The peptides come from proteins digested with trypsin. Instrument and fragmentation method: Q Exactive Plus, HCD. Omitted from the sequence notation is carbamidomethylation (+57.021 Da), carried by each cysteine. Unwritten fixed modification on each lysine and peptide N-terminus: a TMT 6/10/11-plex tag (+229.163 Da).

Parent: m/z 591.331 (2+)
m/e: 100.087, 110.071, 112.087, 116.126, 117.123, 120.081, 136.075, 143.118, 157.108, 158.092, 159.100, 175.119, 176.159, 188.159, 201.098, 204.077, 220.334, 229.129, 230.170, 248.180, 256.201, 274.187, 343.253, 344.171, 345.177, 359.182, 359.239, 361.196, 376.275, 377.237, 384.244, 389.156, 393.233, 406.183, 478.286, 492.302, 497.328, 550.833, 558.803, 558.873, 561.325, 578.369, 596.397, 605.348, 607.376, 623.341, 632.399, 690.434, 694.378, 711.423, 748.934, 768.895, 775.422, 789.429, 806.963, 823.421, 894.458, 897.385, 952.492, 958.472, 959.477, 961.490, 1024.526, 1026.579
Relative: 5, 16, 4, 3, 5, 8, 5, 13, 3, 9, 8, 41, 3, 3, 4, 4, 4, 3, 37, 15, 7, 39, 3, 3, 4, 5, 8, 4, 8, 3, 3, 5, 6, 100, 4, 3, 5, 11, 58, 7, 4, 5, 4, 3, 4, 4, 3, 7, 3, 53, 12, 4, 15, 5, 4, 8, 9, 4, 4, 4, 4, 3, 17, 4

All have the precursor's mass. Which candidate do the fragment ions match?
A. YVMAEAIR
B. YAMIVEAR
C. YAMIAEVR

A, i.e. YVMAEAIR. Match counts for b and y ions: 9 for A, 3 for B and 4 for C.

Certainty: 0.99
Explained peaks: 175.119 y1, 230.170 cleaved tag, 158.092 y1-17, 894.458 b6, 823.421 b5, 359.239 y3, 393.233 b1, 136.075 immonium Y, 789.429 y7, 112.087 immonium R-17, 623.341 b3, 492.302 b2, 157.108 y1-18, 694.378 b4